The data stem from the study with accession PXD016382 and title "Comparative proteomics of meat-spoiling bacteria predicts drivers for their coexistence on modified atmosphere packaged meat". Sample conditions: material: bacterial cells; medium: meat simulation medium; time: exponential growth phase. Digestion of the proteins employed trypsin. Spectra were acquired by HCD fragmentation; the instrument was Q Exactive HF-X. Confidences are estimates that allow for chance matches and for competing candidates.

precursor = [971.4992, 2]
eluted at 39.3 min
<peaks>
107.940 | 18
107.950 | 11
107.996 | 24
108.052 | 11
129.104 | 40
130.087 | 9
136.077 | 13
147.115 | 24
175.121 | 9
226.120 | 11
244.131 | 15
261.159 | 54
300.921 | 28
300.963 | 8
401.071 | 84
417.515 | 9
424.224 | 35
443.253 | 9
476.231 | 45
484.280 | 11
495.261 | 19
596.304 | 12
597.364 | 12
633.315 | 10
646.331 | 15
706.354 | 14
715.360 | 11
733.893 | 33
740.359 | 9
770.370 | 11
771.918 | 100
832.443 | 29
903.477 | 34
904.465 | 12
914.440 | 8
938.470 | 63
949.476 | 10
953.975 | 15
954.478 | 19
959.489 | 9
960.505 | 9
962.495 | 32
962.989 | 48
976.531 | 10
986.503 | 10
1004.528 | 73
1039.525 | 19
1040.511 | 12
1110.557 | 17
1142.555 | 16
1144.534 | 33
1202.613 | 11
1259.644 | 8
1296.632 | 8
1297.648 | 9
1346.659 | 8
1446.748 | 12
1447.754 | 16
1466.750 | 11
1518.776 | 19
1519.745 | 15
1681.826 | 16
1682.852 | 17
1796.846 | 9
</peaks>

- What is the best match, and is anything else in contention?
  FRGDGISVATPTGSTAYNK [confident]

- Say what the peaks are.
    129.104 y1-H2O
  130.087 y1-NH3
  136.077 imm Y
  147.115 y1
  244.131 y2-NH3
  261.159 y2
  424.224 y3
  476.231 b4
  495.261 y4
  596.304 y5
  646.331 b6
  715.360 b7-H2O
  733.893 y15^2
  740.359 y7
  832.443 b8
  903.477 b9
  938.470 y9
  962.495 precursor-H2O^2
  962.989 precursor-NH3^2
  976.531 a10
  986.503 b10-H2O
  1004.528 b10
  1039.525 y10
  1110.557 y11
  1202.613 b12
  1259.644 b13
  1296.632 y13
  1346.659 b14
  1447.754 b15
  1466.750 y15
  1518.776 b16
  1681.826 b17

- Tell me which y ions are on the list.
  y1, y2, y3, y4, y5, y7, y9, y10, y11, y13 and y15.

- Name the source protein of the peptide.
  NAD kinase (nadK, A0AB35FXK2, Leuconostoc gelidum), residues 146 to 164; number of other genes with the same peptide: 1.